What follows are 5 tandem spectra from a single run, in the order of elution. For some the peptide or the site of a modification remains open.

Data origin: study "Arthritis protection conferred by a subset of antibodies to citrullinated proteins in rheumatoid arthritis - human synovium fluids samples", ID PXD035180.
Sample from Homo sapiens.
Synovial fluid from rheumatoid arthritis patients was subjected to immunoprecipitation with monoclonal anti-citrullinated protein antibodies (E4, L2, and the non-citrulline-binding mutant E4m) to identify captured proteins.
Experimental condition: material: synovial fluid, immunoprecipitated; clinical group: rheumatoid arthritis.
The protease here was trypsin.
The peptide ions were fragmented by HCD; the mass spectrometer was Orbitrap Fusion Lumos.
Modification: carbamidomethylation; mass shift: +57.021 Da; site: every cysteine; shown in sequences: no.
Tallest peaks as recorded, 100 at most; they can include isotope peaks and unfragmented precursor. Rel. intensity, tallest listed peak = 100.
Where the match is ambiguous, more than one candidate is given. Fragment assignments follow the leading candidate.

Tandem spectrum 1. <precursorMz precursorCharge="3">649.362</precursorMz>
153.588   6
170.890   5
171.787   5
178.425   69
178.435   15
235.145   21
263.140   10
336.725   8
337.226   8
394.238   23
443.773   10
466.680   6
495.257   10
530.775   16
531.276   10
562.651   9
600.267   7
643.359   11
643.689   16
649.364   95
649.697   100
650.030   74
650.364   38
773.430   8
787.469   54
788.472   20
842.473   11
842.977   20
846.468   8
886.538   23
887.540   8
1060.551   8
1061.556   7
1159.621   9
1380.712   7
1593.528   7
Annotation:
* 336.725 = y6^2
* 787.469 = y7 +N[+0.9840]
* 394.238 = y7^2
* 886.538 = y8 +V
* 443.773 = y8^2
* 842.473 = y15^2
* 263.140 = b2 +YV
* 495.257 = b8^2
* 1060.551 = b9 +A
* 530.775 = b9^2
* 1159.621 = b10 +V
* 235.145 = a2
* 643.359 = precursor-18^3
* 643.689 = precursor-17^3
* 649.364 = precursor^3
* 531.276 = b9^2 iso1
* 649.697 = precursor^3 iso1
* 650.030 = precursor^3 iso2
* 650.364 = precursor^3 iso3
* 788.472 = y7 iso1
* 842.977 = y15^2 iso1
* 887.540 = y8 iso1
* 1061.556 = b9 iso1
Top candidate: YVNKEIQNAVN[+0.9840]GVKQIK
ID confidence: likely, 75%

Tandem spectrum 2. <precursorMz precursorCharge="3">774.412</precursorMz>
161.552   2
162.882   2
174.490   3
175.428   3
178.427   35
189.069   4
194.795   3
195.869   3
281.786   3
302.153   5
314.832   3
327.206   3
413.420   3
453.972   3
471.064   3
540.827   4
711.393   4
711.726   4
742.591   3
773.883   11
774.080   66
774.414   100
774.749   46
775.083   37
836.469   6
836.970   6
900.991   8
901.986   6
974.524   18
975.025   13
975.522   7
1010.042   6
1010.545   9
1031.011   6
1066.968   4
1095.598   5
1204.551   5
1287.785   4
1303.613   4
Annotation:
* 540.827 = y10^2
* 836.469 = y16^2
* 900.991 = y17^2 +E
* 974.524 = y18^2 +F
* 1010.042 = y19^2 +A
* 711.393 = y20^3 +L
* 189.069 = b2 +MG
* 302.153 = b3 +L
* 1031.011 = b20^2
* 774.080 = precursor^3
* 711.726 = y20^3 iso1
* 774.414 = precursor^3 iso1
* 774.749 = precursor^3 iso2
* 775.083 = precursor^3 iso3
* 836.970 = y16^2 iso1
* 975.025 = y18^2 iso1
* 975.522 = y18^2 iso2
* 1010.545 = y19^2 iso1
Top candidate: MGLAFESTKSTSPPKQAEAVLK via the M+1 peak
ID confidence: very likely, 90%
PTMs: none; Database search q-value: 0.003

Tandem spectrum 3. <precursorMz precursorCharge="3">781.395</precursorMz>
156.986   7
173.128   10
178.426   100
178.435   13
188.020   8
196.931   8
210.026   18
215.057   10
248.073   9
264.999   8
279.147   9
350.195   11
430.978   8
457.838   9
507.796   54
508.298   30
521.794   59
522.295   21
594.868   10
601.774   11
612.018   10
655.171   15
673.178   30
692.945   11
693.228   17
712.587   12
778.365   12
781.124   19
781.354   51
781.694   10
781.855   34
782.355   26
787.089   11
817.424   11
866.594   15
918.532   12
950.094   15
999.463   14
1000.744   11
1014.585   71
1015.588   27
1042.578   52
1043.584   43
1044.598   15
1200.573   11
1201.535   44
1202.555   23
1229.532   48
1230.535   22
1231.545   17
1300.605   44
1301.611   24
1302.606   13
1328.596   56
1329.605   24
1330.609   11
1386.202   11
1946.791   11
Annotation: no assignments
Top candidate: unassigned

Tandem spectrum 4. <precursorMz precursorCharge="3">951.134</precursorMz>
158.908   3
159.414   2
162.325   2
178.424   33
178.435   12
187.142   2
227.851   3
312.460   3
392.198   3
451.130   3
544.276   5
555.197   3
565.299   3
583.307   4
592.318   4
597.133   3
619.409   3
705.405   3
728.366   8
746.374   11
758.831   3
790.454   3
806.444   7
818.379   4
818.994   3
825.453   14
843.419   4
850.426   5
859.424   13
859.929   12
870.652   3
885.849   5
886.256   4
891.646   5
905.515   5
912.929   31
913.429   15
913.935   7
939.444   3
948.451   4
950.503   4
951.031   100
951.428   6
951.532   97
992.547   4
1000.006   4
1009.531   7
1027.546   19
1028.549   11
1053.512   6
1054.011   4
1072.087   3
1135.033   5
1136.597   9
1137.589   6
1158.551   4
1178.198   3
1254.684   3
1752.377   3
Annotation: no assignments
Top candidate: unidentified

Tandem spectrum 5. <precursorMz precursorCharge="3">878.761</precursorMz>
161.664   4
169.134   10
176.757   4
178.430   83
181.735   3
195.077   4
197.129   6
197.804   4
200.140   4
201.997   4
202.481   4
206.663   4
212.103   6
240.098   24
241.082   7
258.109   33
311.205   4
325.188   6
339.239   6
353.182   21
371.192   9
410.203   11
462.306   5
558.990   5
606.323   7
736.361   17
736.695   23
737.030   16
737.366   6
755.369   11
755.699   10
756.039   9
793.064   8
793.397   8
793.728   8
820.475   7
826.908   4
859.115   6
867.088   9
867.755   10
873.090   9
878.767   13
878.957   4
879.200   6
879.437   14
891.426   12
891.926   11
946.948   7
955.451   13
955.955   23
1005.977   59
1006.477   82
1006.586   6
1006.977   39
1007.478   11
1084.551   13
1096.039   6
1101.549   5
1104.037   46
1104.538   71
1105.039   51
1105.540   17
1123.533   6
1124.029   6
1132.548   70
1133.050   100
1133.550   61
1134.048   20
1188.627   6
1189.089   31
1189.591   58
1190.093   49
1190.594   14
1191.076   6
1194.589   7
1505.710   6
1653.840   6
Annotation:
* 1188.627 = y10
* 826.908 = y13^2 +FW[+15.9949]D
* 891.426 = y14^2 +E
* 955.451 = y15^2 +Q
* 1005.977 = y16^2 +T
* 1104.037 = y18^2 +PV
* 1132.548 = y19^2 +G
* 755.369 = y19^3
* 1189.089 = y20^2 +L
* 793.064 = y20^3
* 258.109 = b2 +EQ
* 371.192 = b3 +L
* 1123.533 = y19-18^2
* 240.098 = b2-18
* 241.082 = b2-17
* 353.182 = b3-18
* 410.203 = b4-18
* 606.323 = b6-18
* 873.090 = precursor-17^3
* 878.767 = precursor^3
* 169.134 = internal PV-28
* 197.129 = internal PV
* 755.699 = y19^3 iso1
* 756.039 = y19^3 iso2
* 793.397 = y20^3 iso1
* 793.728 = y20^3 iso2
* 891.926 = y14^2 iso1
* 955.955 = y15^2 iso1
* 1006.477 = y16^2 iso1
* 1006.977 = y16^2 iso2
* 1007.478 = y16^2 iso3
* 1104.538 = y18^2 iso1
* 1105.039 = y18^2 iso2
* 1105.540 = y18^2 iso3
* 1124.029 = y19-18^2 iso1
* 1133.050 = y19^2 iso1
* 1133.550 = y19^2 iso2
* 1134.048 = y19^2 iso3
* 1189.591 = y20^2 iso1
* 1190.093 = y20^2 iso2
* 1190.594 = y20^2 iso3
Top candidate: EQLGPVTQEFW[+15.9949]DNLEKETEGLR
ID confidence: long shot, 35%